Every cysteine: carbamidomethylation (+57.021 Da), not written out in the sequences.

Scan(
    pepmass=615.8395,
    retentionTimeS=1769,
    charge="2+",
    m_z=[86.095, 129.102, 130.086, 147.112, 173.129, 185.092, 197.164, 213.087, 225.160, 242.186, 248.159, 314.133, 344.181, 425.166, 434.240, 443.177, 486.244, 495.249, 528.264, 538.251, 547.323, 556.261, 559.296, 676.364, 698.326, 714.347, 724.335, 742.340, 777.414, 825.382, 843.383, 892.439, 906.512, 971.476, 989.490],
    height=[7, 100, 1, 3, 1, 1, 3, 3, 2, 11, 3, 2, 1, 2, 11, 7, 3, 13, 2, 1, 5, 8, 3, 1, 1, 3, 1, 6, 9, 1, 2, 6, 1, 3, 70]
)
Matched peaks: 147.112 is y1+ +K, 248.159 is y2+ +T, 434.240 is y3+ +W, 547.323 is y4+ +I, 676.364 is y5+ +E, 777.414 is y6+ +T, 892.439 is y7+ +D, 989.490 is y8+ +P, 495.249 is y8++, 559.296 is y9++ +K, 242.186 is b2+ +LK, 129.102 is y1-H2O+, 130.086 is y1-NH3+, 971.476 is y8-H2O+, 486.244 is y8-H2O++, 225.160 is b2-NH3+, 185.092 is int(PD-CO), 213.087 is int(PD), 314.133 is int(PDT), 344.181 is int(TEI), 443.177 is int(PDTE), 556.261 is int(PDTEI), 742.340 is int(PDTEIW), 86.095 is L/I immonium
Proposed sequence: LKPDTEIWTK
Probability correct: 99%
Modifications: none
Formula: C57H91N13O17
Explained intensity: 93%
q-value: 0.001
Protein: CENP-V/GFA domain-containing protein (SMACR_06573, A0A8S8ZSD7)
Organism: Sordaria macrospora
Termini: one end was not made by the enzyme
Order not shown by the fragments: none

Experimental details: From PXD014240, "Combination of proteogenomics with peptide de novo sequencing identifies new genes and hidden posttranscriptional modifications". Biological source: Sordaria macrospora. Conditions of this sample: strain: R19027 (wild type); genotype: wild type; genome: PRJNA391581; material: mycelium; time: 7 days; medium: BMM liquid medium; method: trypsin digestion, pH 8. Proteins were proteolysed with trypsin.